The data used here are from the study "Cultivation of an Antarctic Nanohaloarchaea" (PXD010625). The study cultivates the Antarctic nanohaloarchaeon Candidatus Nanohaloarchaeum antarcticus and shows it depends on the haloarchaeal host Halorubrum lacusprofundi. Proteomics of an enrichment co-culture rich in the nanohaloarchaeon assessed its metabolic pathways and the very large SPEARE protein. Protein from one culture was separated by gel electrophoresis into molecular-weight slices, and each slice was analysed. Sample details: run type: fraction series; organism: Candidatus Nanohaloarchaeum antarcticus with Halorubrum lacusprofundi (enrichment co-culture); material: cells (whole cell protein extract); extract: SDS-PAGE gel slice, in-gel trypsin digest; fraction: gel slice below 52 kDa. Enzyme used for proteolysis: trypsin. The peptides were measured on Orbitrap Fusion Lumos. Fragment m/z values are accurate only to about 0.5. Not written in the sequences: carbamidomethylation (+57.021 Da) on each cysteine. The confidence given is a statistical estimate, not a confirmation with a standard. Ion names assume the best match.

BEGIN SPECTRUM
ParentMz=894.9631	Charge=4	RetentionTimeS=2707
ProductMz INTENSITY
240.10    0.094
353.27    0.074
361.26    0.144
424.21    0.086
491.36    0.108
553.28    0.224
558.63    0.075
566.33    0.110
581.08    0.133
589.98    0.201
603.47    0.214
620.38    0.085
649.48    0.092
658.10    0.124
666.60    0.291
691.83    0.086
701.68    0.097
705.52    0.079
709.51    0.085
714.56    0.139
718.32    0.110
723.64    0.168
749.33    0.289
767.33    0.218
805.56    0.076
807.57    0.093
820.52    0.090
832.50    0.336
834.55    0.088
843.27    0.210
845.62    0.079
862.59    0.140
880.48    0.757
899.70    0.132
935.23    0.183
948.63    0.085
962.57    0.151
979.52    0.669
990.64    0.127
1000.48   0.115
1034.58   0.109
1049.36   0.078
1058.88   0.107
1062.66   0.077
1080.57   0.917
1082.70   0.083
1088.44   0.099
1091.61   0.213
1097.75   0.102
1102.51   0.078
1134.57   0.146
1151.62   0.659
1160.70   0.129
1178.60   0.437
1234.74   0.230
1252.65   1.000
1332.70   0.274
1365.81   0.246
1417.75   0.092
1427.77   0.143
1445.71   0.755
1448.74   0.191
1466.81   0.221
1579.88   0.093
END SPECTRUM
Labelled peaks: 361.26 [y3 +SVR] | 603.47 [y5 +LE] | 718.32 [y6 +D] | 832.50 [y7 +N] | 979.52 [y8 +F] | 1080.57 [y9 +T] | 1151.62 [y10 +A] | 1252.65 [y11 +T] | 1365.81 [y12 +L] | 1466.81 [y13 +T] | 1579.88 [y14 +L] | 1102.51 [y32 3+] | 880.48 [b10] | 1091.61 [b12 +PN] | 1178.60 [b13 +S] | 589.98 [b13 2+] | 1332.70 [b15 +PG] | 1445.71 [b16 +I] | 723.64 [b16 2+] | 807.57 [b18 2+ +PA] | 843.27 [b19 2+ +A] | 899.70 [b20 2+ +L] | 935.23 [b21 2+ +A] | 962.57 [y8-NH3] | 1062.66 [y9-H2O] | 1134.57 [y10-NH3] | 1448.74 [y13-H2O] | 1427.77 [b16-H2O] | 990.64 [b22-H2O 2+] | 1097.75 [b24-H2O 2+] | 1417.75 [a16] | 1234.74 [y24-H2O 2+ or y11-H2O]
Assignment: AGSGALTHGQPNSPGIPAALAELTLTATFNDLESVR
Match probability: 99%
Formula: C155H250N44O53; Monoisotopic mass: 3575.8220 Da; Mass error: +0.4 ppm; Explained intensity: 71%; Cleavages seen: 21 of 35; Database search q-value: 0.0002; Observed mass: 3575.823 Da